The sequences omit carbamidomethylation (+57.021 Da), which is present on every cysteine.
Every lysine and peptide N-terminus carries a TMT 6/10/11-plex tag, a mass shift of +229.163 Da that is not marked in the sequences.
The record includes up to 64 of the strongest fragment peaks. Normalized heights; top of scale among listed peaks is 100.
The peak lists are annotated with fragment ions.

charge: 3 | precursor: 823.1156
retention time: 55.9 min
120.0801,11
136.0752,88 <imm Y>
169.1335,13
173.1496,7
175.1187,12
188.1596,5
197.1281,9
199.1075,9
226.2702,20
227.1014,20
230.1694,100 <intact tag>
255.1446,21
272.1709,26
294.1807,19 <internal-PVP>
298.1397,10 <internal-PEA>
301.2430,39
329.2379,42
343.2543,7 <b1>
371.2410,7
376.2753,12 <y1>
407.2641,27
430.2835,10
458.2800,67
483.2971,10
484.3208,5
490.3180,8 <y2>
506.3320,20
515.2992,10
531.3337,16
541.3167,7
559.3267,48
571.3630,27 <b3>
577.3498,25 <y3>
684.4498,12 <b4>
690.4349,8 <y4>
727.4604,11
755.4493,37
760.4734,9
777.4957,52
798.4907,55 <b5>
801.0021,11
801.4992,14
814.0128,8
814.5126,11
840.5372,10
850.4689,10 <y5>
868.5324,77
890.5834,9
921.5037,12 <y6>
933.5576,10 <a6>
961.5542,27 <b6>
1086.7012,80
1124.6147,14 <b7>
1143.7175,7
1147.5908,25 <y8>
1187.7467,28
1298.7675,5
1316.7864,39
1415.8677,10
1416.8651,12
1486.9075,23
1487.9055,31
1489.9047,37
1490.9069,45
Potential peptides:
- IIDINYYPVPEACLSNK (prob. 98%)
Mass error: +0.6 ppm | Cleavages seen: 13 of 16 | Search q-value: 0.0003 | Measured neutral mass: 2466.325 Da | Order not fixed by the main ion series: I2-D3, P8-V9, P10-E11

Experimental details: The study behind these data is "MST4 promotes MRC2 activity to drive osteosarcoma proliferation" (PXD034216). Organism of origin: Homo sapiens. The sample: strain: SaOS-2; material: osteosarcoma cells; tmt mix: MST4 overexpression and empty vector control, three replicates each. Enzymatic digestion was performed using trypsin. Tandem mass spectra were obtained on Orbitrap Fusion by means of HCD fragmentation.